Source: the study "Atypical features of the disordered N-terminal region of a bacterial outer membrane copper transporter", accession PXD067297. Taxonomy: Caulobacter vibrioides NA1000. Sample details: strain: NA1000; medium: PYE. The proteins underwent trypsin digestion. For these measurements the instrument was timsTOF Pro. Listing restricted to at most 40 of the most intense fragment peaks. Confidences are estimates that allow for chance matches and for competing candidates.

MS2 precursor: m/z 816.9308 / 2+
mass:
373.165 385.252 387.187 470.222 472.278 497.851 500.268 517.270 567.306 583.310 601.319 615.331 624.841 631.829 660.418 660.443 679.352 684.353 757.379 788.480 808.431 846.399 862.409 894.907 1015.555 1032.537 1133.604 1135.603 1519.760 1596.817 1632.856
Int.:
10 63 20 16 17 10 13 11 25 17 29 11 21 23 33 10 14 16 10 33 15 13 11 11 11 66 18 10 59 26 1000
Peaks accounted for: 385.252 = y3 +PLR; 660.418 = y5 +FK; 788.480 = y6 +Q; 1032.537 = y8 +ED; 1133.604 = y9 +T; 567.306 = y9++; 1519.760 = y13; 387.187 = b4; 500.268 = b5 +L; 601.319 = b6 +T; 615.331 = y10-NH3++; 679.352 = y11-H2O++; 583.310 = b6-H2O; 472.278 = a5; 808.431 = prec-NH3++; 1632.856 = prec
Leading candidate: LSGELTEDQFKPLR [99%]
Modified residues: none | Chemical formula: C72H117N19O24 | Precursor mass error: -3.0 ppm | Matched intensity: 87% | Cleavages seen: 7 of 13 | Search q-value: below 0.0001 | Measured neutral mass: 1631.847 Da